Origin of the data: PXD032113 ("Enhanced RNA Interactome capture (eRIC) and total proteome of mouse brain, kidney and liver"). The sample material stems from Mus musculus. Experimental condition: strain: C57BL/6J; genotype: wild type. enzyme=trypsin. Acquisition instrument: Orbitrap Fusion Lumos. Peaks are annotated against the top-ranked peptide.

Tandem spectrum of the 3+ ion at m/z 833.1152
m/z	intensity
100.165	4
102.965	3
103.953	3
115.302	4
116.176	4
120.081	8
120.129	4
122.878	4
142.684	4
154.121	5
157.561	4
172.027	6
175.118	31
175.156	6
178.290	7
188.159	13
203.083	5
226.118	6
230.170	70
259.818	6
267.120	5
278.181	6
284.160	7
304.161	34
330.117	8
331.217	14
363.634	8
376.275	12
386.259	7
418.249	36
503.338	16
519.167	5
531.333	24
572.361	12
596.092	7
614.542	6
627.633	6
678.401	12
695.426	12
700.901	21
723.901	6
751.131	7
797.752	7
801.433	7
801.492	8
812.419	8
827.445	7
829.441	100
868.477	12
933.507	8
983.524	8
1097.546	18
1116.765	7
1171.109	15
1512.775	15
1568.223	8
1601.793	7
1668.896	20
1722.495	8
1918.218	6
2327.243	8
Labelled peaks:
y1 +R: 175.12
y2 +E: 304.16
y7: 829.44
y10(2+) +VK[TMT6plex]D: 700.90
b1 +[TMT6plex]-T: 331.22
b2 +S: 418.25
b3 +I: 531.33
b4 +F: 678.40
b5 +W[Trp->Kynurenin]: 868.48
b7 +ND: 1097.55
b10 +VK[TMT6plex]D: 1668.90
y7-17: 812.42
a3: 503.34
parent-17(3+): 827.45
int(PVS): 284.16
int(DVK[TMT6plex]): 572.36
immonium F: 120.08
cleaved tag: 230.17
Interpretation: [TMT6plex]-TSIFW[Trp->Kynurenin]NDVK[TMT6plex]DPVSIEER
P(correct): 90%
Calculated mass: 2496.3266 Da; Mass error: -1.1 ppm; Intensity explained: 60%; Backbone bonds with an ion: 9 of 16; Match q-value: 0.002; Residues whose order the peaks leave open: N6-D7, V8-D10, P11-E15